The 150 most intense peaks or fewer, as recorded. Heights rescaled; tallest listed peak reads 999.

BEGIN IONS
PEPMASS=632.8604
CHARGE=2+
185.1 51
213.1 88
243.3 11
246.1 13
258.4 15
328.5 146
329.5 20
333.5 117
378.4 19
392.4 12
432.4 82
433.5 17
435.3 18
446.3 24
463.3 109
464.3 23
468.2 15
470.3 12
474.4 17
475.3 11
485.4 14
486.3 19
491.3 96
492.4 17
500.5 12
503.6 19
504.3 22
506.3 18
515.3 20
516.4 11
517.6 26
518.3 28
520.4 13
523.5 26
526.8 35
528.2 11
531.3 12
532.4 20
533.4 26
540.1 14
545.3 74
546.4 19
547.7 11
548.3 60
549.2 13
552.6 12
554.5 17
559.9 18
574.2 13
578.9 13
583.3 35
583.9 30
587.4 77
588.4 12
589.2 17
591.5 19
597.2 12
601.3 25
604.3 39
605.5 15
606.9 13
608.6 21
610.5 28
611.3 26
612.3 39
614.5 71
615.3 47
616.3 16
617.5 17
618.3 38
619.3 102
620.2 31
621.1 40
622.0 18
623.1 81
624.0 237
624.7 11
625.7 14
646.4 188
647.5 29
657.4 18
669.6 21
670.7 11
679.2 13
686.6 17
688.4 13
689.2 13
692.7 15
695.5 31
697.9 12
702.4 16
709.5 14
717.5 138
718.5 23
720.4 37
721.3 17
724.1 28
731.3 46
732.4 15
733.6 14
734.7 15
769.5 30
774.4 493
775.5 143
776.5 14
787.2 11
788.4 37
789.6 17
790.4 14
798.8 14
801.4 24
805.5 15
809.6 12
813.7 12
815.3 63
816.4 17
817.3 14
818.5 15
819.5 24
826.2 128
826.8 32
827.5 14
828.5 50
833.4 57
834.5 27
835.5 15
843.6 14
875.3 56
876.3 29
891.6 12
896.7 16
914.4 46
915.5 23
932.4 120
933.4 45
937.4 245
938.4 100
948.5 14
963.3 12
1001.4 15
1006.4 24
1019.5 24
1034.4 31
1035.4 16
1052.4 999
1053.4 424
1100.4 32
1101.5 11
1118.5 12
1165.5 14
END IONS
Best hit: VIDYGATIVSVK
Certainty: confident
Elemental formula: C58H97N13O18 | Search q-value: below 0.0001 | Organism: Bemisia tabaci | Residues the ladder does not order: V1-I2, V11-K12
Fragment matches:
333.5,y3 +SVK
432.4,y4 +V
545.3,y5 +I
646.4,y6 +T
717.5,y7 +A
774.4,y8 +G
937.4,y9 +Y
1052.4,y10 +D
213.1,b2 +VI
328.5,b3 +D
491.3,b4 +Y
548.3,b5 +G
619.3,b6 +A
720.4,b7 +T
833.4,b8 +I
932.4,b9 +V
1019.5,b10 +S
601.3,b6-H2O
815.3,b8-H2O
914.4,b9-H2O
185.1,a2
463.3,a4
624.0,prec-H2O 2+
433.5,y4 iso1
492.4,b4 iso1
546.4,y5 iso1
549.2,b5 iso1
620.2,b6 iso1
647.5,y6 iso1
718.5,y7 iso1
721.3,b7 iso1
775.5,y8 iso1
816.4,b8-H2O iso1
834.5,b8 iso1
915.5,b9-H2O iso1
933.4,b9 iso1
938.4,y9 iso1
1053.4,y10 iso1

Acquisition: Origin (species): Bemisia tabaci. Experimental condition: material: whole adult insects; medium: cotton seedlings. Digestion protease: trypsin. Instrument | LTQ Orbitrap Velos. The fragment scans are low resolution (about ±0.5 m/z).